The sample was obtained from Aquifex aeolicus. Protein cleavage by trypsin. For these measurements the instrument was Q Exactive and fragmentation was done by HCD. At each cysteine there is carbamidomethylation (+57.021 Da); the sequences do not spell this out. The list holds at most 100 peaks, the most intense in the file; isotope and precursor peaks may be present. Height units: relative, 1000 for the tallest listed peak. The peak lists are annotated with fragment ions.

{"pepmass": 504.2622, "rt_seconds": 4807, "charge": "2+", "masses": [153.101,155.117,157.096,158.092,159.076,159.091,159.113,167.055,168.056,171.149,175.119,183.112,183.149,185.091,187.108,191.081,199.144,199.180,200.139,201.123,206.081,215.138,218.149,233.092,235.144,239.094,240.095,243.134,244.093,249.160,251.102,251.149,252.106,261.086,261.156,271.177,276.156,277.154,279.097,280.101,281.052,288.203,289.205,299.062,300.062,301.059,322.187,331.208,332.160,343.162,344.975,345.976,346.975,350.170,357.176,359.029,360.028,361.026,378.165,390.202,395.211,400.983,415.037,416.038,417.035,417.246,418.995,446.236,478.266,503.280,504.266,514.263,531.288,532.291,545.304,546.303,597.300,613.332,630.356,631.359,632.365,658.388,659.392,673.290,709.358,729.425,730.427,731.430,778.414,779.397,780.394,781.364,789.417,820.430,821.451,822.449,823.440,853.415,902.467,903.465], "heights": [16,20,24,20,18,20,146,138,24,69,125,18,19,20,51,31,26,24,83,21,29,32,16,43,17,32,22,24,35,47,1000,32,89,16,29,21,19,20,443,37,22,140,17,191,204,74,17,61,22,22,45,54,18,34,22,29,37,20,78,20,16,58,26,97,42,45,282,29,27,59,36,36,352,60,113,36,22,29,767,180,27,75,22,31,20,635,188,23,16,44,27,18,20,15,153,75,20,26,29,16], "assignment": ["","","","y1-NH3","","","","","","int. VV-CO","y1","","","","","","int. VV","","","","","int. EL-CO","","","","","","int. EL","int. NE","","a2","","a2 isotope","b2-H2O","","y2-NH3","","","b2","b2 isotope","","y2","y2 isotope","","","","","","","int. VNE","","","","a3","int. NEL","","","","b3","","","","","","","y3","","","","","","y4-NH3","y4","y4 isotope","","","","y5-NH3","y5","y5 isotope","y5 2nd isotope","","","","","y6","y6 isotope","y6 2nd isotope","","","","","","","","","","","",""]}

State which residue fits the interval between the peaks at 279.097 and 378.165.
The observed gap, 99.068, agrees with the residue mass of valine (V), 99.068.

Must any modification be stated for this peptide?
No modification to report.

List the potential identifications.
DYVVNELR
Assignment confidence: almost certain

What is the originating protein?
AB hydrolase-1 domain-containing protein (aq_327, O66664), residues 62 to 69.

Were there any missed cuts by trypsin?
No site was missed.